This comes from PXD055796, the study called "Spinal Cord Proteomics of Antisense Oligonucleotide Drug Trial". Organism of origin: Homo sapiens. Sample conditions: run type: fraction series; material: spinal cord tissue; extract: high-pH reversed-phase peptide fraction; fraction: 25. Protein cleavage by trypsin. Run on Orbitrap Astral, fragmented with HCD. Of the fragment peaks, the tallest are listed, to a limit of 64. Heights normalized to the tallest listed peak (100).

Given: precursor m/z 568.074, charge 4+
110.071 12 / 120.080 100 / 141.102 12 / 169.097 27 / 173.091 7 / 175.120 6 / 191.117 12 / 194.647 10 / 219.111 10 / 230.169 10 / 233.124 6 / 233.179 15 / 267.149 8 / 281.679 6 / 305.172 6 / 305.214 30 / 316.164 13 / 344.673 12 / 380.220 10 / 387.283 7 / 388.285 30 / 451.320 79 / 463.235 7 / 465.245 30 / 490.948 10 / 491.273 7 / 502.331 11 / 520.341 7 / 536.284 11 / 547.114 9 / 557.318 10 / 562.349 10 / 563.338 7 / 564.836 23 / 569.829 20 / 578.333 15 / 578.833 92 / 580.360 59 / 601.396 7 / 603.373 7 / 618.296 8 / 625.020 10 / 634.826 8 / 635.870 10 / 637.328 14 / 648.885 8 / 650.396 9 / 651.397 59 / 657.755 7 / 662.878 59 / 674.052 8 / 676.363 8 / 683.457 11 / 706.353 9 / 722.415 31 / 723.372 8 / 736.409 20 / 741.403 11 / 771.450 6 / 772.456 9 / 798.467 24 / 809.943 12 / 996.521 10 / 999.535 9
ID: (+304.21)-C(+57.02)ATSK(+304.21)PAFFAEK(+304.21)
Conf.: very strong
Alternative assignments: none
Modified residues: a TMTpro tag on the N-terminus, carbamidomethylation on C1, a TMTpro tag on K5 and a TMTpro tag on K12
Elemental formula: C85[13C]21H168N18[15N]6O27S
Calculated mass: 2268.2758 Da
Explained intensity: 68%
Cleavages seen: 9 of 11
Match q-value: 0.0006
Source protein: Annexin A1 (ANXA1, P04083)
Observed mass: 2268.267 Da
Stretches of unproven order: S4-K5, P6-A7
Peaks accounted for: imm F (120.080); internal PA-CO (141.102); internal PA (169.097); internal AT (173.091); internal AF-CO (191.117); internal AF (219.111); y2-H2O++ (281.679); whole tag (305.214); internal PAF (316.164); y1 (451.320); internal PAFF (463.235); b1 (465.245); internal SK(+304.21)-H2O (502.331); internal SK(+304.21) (520.341); b2 (536.284); y7++ (557.318); y2-H2O (562.349); y2-NH3 (563.338); b5-H2O++ (569.829); b5++ (578.833); y2 (580.360); internal K(+304.21)PA (601.396); b3 (637.328); y3 (651.397); b7++ (662.878); b4-H2O (706.353); b8++ (736.409); y4 (798.467); b9++ (809.943); y6-NH3 (999.535)